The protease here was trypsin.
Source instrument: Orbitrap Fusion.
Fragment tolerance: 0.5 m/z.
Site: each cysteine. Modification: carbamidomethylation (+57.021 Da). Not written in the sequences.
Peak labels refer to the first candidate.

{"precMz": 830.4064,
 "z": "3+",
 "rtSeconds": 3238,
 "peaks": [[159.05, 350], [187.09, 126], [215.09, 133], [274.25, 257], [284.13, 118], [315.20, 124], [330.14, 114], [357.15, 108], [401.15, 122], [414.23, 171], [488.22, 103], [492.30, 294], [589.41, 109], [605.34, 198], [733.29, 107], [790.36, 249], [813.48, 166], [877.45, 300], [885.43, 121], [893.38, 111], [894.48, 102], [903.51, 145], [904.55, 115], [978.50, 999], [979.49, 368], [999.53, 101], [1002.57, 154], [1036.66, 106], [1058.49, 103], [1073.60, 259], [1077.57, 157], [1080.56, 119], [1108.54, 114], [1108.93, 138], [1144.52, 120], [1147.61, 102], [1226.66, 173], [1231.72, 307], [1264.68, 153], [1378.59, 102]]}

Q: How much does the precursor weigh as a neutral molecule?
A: Neutral mass: 2488.197 Da; formula: (m/z − 1.00728) × 3.

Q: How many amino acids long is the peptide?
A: 23 residues in total.

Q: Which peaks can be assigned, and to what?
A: y4+ 492.30 | y5+ 605.34 | y6+ 733.29 | y7+ 790.36 | y8+ 877.45 | y9+ 978.50 | y10+ 1077.57 | y12+ 1378.59 | b2+ 187.09 | b4+ 414.23 | b9+ 885.43 | b12+ 1226.66 | b19++ 999.53 | immonium W 159.05 | y9+ iso1 979.49

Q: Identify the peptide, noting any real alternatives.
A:
* ADLNPSSAELLDWVTSGQIDAMR 0.99

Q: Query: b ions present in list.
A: b2, b4, b9, b12 and b19.

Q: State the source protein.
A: Uncharacterized protein (Nmar_1538, A9A4Y0), residues 47 to 69.